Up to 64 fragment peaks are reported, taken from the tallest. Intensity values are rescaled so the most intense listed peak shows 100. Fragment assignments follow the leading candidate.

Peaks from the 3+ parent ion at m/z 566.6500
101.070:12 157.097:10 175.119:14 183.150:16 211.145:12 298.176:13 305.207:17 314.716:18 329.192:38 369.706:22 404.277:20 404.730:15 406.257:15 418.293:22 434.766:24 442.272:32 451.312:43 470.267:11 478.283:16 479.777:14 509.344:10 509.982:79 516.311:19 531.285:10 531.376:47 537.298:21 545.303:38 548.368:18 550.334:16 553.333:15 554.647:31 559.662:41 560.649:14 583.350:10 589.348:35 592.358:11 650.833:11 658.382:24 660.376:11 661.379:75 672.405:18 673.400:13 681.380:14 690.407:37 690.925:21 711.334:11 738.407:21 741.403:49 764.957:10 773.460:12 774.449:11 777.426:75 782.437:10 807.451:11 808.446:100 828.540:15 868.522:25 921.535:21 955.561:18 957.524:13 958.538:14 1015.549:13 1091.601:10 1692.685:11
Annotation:
ion	m/z
y1 +R	175.119
y3 +PG	329.192
y4 +L	442.272
y5 +F	589.348
y6 +T	690.407
y7 +S	777.426
b1 +[+304.2054]-I	418.293
b4 +GGQ[+0.9840]	661.379
b5 +F	808.446
b6 +L	921.535
b8-H2O	1091.601
p-H2O^3+	560.649
Likeliest peptide: [+304.2054]-IGGQ[+0.9840]FLSTFLPGR
Estimated confidence: 95%
Monoisotopic mass: 1696.9455 Da; Mass error: -10.2 ppm; Share of listed intensity explained: 32%; Bonds covered: 9 of 12; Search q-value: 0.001; Protein: aspartate transaminase (AAT_1, B7G9Y7); Position in protein: 139-151; Order not shown by the fragments: G2-Q4, P11-G12

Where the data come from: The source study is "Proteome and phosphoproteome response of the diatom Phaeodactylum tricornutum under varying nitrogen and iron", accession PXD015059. Organism(s): Phaeodactylum tricornutum. Sample details: material: cells. Enzymatic digestion was performed using trypsin. The mass spectrometer used for acquisition was LTQ Orbitrap Velos.